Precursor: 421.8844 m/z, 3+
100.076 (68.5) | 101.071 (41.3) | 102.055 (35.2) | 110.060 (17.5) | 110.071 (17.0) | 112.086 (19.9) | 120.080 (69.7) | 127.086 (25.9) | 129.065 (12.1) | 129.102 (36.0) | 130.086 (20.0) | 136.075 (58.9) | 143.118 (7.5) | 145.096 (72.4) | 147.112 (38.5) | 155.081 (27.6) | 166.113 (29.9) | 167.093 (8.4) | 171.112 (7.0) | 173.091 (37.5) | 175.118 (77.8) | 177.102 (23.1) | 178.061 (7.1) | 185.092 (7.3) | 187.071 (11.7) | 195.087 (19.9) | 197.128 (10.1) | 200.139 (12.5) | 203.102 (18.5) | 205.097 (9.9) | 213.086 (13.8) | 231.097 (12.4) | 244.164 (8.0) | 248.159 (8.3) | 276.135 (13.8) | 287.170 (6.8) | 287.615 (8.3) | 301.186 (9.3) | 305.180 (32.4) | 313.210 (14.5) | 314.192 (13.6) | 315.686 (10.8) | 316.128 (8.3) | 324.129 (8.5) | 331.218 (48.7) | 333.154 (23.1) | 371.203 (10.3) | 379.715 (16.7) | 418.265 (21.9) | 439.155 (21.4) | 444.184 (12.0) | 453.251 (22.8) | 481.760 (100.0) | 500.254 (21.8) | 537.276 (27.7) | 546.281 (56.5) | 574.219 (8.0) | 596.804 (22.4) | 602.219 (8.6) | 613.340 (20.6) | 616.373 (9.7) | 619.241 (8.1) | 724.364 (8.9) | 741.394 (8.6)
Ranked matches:
* ATEGFQIADRR	almost certain
Molecular formula: C53H86N18O18
Monoisotopic mass: 1262.6367 Da
Precursor mass error: -4.2 ppm
Intensity explained: 62%
Cleavages seen: 8 of 10
Protein: Proteasome subunit beta (prcB, A0A0K2GG69)
Precursor neutral mass: 1262.631 Da
Fragment annotation: y8^2 (481.760) | y1 (175.118) | a2 (145.096) | immonium F (120.080) | y9^2 (546.281) | y2 (331.218) | immonium Q (101.071) | b2 (173.091) | immonium E (102.055) | y2^2 (166.113) | y9-H2O^2 (537.276) | b2-H2O (155.081) | int(GF-CO) (177.102) | int(GFQ) (333.154) | y7^2 (453.251) | y10^2 (596.804) | y4-NH3 (500.254) | y5-NH3 (613.340) | immonium R-NH3 (112.086) | int(TE-CO) (203.102) | y6^2 (379.715) | y2-H2O (313.210) | int(FQ) (276.135) | int(TE-H2O) (213.086) | y2-NH3 (314.192) | int(TE) (231.097) | int(EG) (187.071) | y5^2 (315.686) | y6-NH3^2 (371.203) | int(GF) (205.097) | y6-NH3 (741.394)

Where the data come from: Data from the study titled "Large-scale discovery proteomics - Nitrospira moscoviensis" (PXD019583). This one is from Nitrospira moscoviensis. Conditions of this sample: run type: fraction series; strain: M-1; genome: NZ_CP011801.1; material: cells; medium: NOB mineral salts medium with nitrite; setting: membrane bioreactor, steady state; extract: soluble protein fraction, high pH reversed-phase fractionated; fraction: high pH fraction 3. Digestion enzyme: trypsin. Measurements were performed with Q Exactive as the instrument.